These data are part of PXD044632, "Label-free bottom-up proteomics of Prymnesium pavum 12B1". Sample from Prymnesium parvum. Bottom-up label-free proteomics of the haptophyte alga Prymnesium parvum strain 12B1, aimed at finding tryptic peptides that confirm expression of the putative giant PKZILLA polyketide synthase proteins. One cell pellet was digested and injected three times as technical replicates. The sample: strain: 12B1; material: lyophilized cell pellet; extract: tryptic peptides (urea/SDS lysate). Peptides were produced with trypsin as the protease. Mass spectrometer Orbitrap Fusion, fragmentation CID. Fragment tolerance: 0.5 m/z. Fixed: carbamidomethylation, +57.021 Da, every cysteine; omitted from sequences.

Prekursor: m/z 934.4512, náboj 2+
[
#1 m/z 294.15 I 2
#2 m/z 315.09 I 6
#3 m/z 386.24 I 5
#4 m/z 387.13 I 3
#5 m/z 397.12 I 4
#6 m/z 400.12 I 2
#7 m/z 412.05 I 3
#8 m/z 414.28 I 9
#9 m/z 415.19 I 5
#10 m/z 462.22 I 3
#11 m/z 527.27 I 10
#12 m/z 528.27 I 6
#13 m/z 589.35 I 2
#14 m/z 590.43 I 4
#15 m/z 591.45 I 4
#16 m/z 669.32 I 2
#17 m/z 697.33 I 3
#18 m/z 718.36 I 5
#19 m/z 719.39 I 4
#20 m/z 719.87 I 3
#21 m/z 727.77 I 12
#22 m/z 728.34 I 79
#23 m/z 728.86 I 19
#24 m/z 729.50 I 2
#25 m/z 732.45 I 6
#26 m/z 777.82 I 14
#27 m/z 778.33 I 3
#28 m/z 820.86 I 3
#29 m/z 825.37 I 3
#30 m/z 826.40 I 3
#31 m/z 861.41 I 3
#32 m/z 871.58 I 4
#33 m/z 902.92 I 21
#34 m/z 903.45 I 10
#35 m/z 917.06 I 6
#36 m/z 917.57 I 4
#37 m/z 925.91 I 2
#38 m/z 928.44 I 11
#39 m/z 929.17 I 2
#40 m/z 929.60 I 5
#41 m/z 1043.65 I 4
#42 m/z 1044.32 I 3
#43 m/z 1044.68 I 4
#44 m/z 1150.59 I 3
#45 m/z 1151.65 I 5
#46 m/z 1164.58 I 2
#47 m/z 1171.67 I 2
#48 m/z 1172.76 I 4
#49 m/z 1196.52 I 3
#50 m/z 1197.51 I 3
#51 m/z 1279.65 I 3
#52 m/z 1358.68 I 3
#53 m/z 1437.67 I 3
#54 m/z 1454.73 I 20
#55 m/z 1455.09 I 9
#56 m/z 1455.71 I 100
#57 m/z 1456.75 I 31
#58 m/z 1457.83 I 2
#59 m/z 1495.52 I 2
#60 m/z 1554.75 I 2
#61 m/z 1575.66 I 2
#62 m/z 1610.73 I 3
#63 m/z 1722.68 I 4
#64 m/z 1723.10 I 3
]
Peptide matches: {"GQEVPGEQDPIQQSDIK": "99%"}
Mods: none
Theoretical neutral mass: 1866.8959 Da
Backbone bonds with an ion: 8 of 16
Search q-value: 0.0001
Protein: cGMP-dependent protein kinase (AB1Y20_009319, A0AB34K408)
Location: 14-30
Species: Prymnesium parvum
Measured neutral mass: 1866.888 Da
Order taken from the database: G1-E3, P5-E7, P10-I11, S14-K17
Identified fragments: 315.09 b3, 386.24 a4, 397.12 b4-NH3, 414.28 b4, 462.22 y4, 590.43 y5, 669.32 a7, 697.33 b7, 718.36 y6, 728.34 y13 2+, 777.82 y14 2+, 825.37 b8, 928.44 y8, 1043.65 y9, 1150.59 b11, 1171.67 y10, 1437.67 y13-NH3, 1454.73 y13